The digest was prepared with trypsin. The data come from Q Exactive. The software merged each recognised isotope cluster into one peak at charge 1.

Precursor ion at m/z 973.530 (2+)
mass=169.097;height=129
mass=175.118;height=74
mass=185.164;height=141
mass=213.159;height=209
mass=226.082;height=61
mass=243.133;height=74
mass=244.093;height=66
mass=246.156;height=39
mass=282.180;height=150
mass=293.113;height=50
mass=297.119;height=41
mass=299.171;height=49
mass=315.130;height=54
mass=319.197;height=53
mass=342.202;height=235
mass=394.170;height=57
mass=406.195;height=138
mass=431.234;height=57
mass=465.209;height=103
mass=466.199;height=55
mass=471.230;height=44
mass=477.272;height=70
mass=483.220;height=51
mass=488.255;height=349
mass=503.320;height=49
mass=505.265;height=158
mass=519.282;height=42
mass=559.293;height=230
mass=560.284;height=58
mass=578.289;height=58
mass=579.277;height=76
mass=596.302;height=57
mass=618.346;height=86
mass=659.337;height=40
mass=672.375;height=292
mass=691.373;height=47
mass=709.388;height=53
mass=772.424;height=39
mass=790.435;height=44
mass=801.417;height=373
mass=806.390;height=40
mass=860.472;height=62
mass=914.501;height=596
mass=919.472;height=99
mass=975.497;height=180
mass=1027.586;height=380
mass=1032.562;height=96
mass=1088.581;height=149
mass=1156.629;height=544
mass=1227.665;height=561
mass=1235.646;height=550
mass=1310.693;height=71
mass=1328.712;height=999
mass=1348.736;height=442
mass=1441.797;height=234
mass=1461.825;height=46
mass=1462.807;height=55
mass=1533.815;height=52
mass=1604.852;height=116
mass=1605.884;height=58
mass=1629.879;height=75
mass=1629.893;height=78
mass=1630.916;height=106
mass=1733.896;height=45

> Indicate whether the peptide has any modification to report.
No modification to report.

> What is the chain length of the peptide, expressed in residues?
Peptide length = 18 residues.

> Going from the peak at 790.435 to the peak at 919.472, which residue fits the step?
The residue matching the gap of 129.037 is glutamate (E), residue mass 129.043.

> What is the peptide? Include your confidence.
VLEYLTAEILELAGNAAR (high)

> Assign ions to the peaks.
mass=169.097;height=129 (none)
mass=175.118;height=74 (y1)
mass=185.164;height=141 (a2)
mass=213.159;height=209 (b2)
mass=226.082;height=61 (none)
mass=243.133;height=74 (internal LE)
mass=244.093;height=66 (none)
mass=246.156;height=39 (y2)
mass=282.180;height=150 (none)
mass=293.113;height=50 (internal EY)
mass=297.119;height=41 (none)
mass=299.171;height=49 (none)
mass=315.130;height=54 (none)
mass=319.197;height=53 (none)
mass=342.202;height=235 (b3)
mass=394.170;height=57 (none)
mass=406.195;height=138 (internal LEY)
mass=431.234;height=57 (y4)
mass=465.209;height=103 (none)
mass=466.199;height=55 (none)
mass=471.230;height=44 (y5-NH3)
mass=477.272;height=70 (a4)
mass=483.220;height=51 (none)
mass=488.255;height=349 (y5)
mass=503.320;height=49 (none)
mass=505.265;height=158 (b4)
mass=519.282;height=42 (internal LEYL)
mass=559.293;height=230 (y6)
mass=560.284;height=58 (none)
mass=578.289;height=58 (none)
mass=579.277;height=76 (none)
mass=596.302;height=57 (none)
mass=618.346;height=86 (b5)
mass=659.337;height=40 (none)
mass=672.375;height=292 (y7)
mass=691.373;height=47 (none)
mass=709.388;height=53 (none)
mass=772.424;height=39 (b7-H2O)
mass=790.435;height=44 (b7)
mass=801.417;height=373 (y8)
mass=806.390;height=40 (none)
mass=860.472;height=62 (none)
mass=914.501;height=596 (y9)
mass=919.472;height=99 (b8)
mass=975.497;height=180 (none)
mass=1027.586;height=380 (y10)
mass=1032.562;height=96 (b9)
mass=1088.581;height=149 (none)
mass=1156.629;height=544 (y11)
mass=1227.665;height=561 (y12)
mass=1235.646;height=550 (none)
mass=1310.693;height=71 (y13-H2O)
mass=1328.712;height=999 (y13)
mass=1348.736;height=442 (none)
mass=1441.797;height=234 (y14)
mass=1461.825;height=46 (none)
mass=1462.807;height=55 (none)
mass=1533.815;height=52 (none)
mass=1604.852;height=116 (y15)
mass=1605.884;height=58 (none)
mass=1629.879;height=75 (b15)
mass=1629.893;height=78 (none)
mass=1630.916;height=106 (none)
mass=1733.896;height=45 (y16)

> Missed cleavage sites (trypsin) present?
Zero.

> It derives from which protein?
Histone H2A type 1-B/E (H2AC4, P04908), residues 55 to 72; it is shared, with other genes numbering 12.

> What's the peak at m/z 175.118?
It is y1 at m/z 175.118: the last residue (R), charge 1+.

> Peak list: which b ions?
b2, b3, b4, b5, b7, b8, b9 and b15.